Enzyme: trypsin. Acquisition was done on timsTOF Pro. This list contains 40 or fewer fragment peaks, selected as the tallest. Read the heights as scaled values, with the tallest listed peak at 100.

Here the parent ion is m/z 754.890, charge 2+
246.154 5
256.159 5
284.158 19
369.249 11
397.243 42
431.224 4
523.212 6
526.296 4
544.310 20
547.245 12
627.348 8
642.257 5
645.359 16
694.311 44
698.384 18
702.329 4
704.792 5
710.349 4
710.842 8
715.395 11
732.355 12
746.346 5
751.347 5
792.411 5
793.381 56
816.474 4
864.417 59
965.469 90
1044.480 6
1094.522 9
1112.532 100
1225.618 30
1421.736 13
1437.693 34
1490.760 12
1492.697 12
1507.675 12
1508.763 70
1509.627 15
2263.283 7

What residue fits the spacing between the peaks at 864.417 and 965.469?
Observed difference: 101.052. Matching residue: threonine (T). Residue mass: 101.048.

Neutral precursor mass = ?
Result 1507.765 Da; calc: (m/z − 1.00728) × 2.

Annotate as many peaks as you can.
* 246.15 = y2 +AR
* 547.25 = y5 +EGD
* 694.31 = y6 +F
* 793.38 = y7 +V
* 864.42 = y8 +A
* 965.47 = y9 +T
* 1112.53 = y10 +F
* 1225.62 = y11 +L
* 1421.74 = y13 +PV
* 284.16 = b3 +SPV
* 397.24 = b4 +L
* 544.31 = b5 +F
* 645.36 = b6 +T
* 1094.52 = y10-H2O
* 526.30 = b5-H2O
* 627.35 = b6-H2O
* 698.38 = b7-H2O
* 369.25 = a4
* 1508.76 = precursor

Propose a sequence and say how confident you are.
SPVLFTAVFEGDAR
Confidence: 99%

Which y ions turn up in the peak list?
y2, y5, y6, y7, y8, y9, y10, y11 and y13.

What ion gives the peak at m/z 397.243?
At m/z 397.243 the ion is b4, which denotes the first 4 residues (SPVL), charge 1+.